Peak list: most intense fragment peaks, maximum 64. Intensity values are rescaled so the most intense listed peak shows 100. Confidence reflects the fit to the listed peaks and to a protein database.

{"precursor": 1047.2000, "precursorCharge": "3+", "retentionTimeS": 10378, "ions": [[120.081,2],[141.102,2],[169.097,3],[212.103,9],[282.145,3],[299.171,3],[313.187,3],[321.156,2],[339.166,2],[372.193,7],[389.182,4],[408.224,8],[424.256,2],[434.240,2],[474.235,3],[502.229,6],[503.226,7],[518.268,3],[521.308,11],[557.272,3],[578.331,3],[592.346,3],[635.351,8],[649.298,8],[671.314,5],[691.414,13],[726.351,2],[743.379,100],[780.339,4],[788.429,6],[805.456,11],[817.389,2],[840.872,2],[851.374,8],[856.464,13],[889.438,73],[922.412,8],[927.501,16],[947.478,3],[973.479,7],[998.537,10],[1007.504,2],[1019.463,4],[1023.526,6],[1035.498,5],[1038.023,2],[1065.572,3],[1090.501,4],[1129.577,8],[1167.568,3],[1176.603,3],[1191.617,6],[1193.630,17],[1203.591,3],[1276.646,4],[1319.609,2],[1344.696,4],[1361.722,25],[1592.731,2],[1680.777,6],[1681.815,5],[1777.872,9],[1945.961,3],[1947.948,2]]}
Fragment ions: 518.268 [y4]; 743.379 [y6]; 372.193 [y6 2+]; 856.464 [y7]; 927.501 [y8]; 998.537 [y9]; 1129.577 [y10]; 1276.646 [y11]; 1777.872 [y16]; 889.438 [y16 2+]; 1945.961 [y18]; 973.479 [y18 2+]; 1167.568 [y21 2+]; 578.331 [b6]; 691.414 [b7]; 805.456 [b8]; 1065.572 [b10]; 1193.630 [b11]; 1361.722 [b13]; 726.351 [y6-NH3]; 788.429 [b8-NH3]; 1176.603 [b11-NH3]; 1344.696 [b13-NH3]; 141.102 [internal PA-CO]; 169.097 [internal PA]; 212.103 [internal PN]; 282.145 [internal PPS]; 339.166 [internal PPSG]; 389.182 [internal PYQ]; 408.224 [internal VPNP]; 424.256 [internal NPVI]; 502.229 [internal PPSGY]; 503.226 [internal NPYQ]; 521.308 [internal PNPVI]; 557.272 [internal PYQPA]; 635.351 [internal PNPVIN]; 649.298 [internal PPSGYF]; 120.081 [F immonium]
Sequence: AVPNPVINPYQPAPPSGYFMAAIPQTQNR as its M+1 isotope
Confidence in the match: 90%
Formula: C143H216N38O40S; Monoisotopic mass: 3137.5757 Da; Share of listed intensity explained: 81%; Cleavages seen: 13 of 28; From protein: Polyadenylate-binding protein 1 (PABPC1, P11940); Observed mass: 3138.578 Da (M+1 peak); Stretches of unproven order: A1-V6, P9-Y10, P12-A13, P14-Y18, P24-Q25, T26-R29

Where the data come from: The sample was prepared from Homo sapiens. Conditions of this sample: material: cells; strain: 143B.TK- and its rho0 derivative (mixed); method: SILAC labelling, Q Exactive; silac mix: rho0 cells versus parental 143B.TK- cells. Protein cleavage by trypsin. Fragmentation: HCD.